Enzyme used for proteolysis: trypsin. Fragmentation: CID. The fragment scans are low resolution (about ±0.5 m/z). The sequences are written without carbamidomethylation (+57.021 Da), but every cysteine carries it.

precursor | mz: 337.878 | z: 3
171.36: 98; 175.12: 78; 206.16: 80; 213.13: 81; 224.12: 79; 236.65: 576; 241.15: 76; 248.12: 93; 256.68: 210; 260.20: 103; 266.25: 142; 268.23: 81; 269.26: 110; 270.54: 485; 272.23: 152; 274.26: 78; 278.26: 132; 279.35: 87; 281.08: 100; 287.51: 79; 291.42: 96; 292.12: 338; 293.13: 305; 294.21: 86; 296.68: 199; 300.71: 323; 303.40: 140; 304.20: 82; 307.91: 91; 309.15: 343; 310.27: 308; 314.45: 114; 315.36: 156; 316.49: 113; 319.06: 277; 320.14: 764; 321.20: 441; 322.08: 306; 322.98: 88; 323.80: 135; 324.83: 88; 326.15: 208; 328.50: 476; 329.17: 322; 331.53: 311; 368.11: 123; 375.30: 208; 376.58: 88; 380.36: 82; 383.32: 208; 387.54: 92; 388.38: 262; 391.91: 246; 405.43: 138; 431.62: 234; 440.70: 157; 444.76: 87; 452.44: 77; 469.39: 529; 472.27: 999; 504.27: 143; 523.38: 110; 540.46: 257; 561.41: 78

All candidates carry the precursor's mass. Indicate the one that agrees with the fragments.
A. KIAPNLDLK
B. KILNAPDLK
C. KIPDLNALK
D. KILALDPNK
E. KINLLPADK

B
Matched b and y ions per candidate: 4 for A, 11 for B, 4 for C, 4 for D and 5 for E.

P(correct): 0.95
Fragment annotation: b2-H2O (224.12), y4++ (236.65), y2 (260.20), y5++ (272.23), y6++ (329.17), y3 (375.30), b4-NH3 (452.44), b4 (469.39), y4 (472.27), b5 (540.46)